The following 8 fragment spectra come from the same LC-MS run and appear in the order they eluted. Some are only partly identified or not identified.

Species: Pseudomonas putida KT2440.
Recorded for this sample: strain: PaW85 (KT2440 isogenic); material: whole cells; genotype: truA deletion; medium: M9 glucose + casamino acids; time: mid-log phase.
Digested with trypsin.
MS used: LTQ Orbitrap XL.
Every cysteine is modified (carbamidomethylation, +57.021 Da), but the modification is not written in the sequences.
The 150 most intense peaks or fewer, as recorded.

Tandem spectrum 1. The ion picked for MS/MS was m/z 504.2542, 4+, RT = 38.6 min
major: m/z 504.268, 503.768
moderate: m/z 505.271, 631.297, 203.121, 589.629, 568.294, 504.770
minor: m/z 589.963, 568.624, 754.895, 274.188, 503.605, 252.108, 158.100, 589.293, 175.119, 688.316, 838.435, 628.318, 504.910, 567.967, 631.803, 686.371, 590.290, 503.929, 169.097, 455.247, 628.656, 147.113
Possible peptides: no reliable match
Neutral mass: 2012.988 Da

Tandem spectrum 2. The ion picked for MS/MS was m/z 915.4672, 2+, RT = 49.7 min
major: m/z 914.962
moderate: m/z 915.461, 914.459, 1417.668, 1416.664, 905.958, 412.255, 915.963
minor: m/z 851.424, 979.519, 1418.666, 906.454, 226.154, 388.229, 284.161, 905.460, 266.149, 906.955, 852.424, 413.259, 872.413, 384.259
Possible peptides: unidentified
Neutral mass: 1828.920 Da

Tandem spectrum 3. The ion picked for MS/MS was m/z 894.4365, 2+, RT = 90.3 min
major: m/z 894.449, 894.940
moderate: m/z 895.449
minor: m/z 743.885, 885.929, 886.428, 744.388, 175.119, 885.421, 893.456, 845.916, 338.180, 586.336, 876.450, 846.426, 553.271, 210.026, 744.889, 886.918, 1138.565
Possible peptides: not identified
Neutral mass: 1786.858 Da

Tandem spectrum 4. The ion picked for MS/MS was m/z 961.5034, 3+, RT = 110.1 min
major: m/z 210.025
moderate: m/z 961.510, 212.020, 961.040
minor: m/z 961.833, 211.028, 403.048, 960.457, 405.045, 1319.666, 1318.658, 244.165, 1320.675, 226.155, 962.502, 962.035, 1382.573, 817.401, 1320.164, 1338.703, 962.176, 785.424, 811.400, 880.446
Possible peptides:
1. VIAETGVDYISIGAMTKDVKAVDLSMR (confidence 0.40)
2. LRANECQVALYPKPDDVPSIKQDPK via the M+1 peak (confidence 0.20)
Neutral mass: 2881.488 Da
Assignments, assuming the first: 961.510 = precursor+++

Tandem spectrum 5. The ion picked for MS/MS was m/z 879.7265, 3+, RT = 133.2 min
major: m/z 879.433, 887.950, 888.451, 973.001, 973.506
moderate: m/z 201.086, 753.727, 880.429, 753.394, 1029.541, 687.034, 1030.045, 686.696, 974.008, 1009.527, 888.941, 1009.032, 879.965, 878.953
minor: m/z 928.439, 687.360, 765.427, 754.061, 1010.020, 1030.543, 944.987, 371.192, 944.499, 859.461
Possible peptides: no confident match
Neutral mass: 2636.158 Da

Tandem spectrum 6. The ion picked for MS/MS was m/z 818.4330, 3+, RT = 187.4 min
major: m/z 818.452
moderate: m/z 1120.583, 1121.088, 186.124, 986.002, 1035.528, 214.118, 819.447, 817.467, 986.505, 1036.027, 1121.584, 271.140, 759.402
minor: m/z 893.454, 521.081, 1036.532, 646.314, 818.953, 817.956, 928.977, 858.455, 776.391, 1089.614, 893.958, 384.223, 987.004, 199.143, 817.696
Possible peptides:
1. NVGLVNAGTWIRPDDVEATLGQK (confidence 0.90)
Neutral mass: 2452.277 Da
Order taken from the database: N1-V2, G8-K23
Assignments: 1120.583 = y21++, 1121.088 = y21++ M+1, 186.124 = a2, 986.002 = y18++, 1035.528 = y19++, 214.118 = b2, 986.505 = y18++ M+1, 1036.027 = y19++ M+1, 1121.584 = y21++ M+2, 271.140 = b3, 893.454 = y16++, 1036.532 = y19++ M+2, 928.977 = y17++, 893.958 = y16++ M+1, 384.223 = b4, 987.004 = y18++ M+2

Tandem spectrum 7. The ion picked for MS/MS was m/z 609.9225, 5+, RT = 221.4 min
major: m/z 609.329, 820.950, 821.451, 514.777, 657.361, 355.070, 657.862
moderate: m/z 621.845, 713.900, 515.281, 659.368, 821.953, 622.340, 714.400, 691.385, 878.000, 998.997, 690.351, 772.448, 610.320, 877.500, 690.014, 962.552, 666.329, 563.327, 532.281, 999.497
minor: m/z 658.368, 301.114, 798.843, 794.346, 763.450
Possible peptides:
1. AAAFDGNFIAANQIDVLATLPTRDEAIAR via the M+1 peak (confidence 0.90)
Neutral mass: 3044.576 Da (M+1 peak)
Order taken from the database: A1-F8, I9-Q13, D15-V16, T19-L20, P21-R29
Assignments: 820.950 = y15++, 821.451 = y15++ M+1, 514.777 = y9++, 657.361 = y12++, 657.862 = y12++ M+1, 621.845 = y11++, 713.900 = y13++, 515.281 = y9++ M+1, 821.953 = y15++ M+2, 714.400 = y13++ M+1, 878.000 = y16++ M+1, 877.500 = y16++, 658.368 = y12++ M+2, 794.346 = b8

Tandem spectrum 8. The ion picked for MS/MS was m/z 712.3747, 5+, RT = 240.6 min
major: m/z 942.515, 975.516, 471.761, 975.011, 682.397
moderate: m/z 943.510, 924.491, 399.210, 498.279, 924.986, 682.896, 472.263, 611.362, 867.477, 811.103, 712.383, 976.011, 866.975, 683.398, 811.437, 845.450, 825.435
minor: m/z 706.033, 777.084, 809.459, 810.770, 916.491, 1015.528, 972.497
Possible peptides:
1. LGLEMTAQQIYSLLHKEYLQANAPYALVSHR (confidence 0.90)
Neutral mass: 3556.837 Da
Order taken from the database: L1-A23, P24-Y25, S29-R31
Assignments: 942.515 = y8, 471.761 = y8++, 682.397 = y6, 943.510 = y8 M+1, 399.210 = y3, 498.279 = y4, 472.263 = y8++ M+1, 611.362 = y5, 683.398 = y6 M+1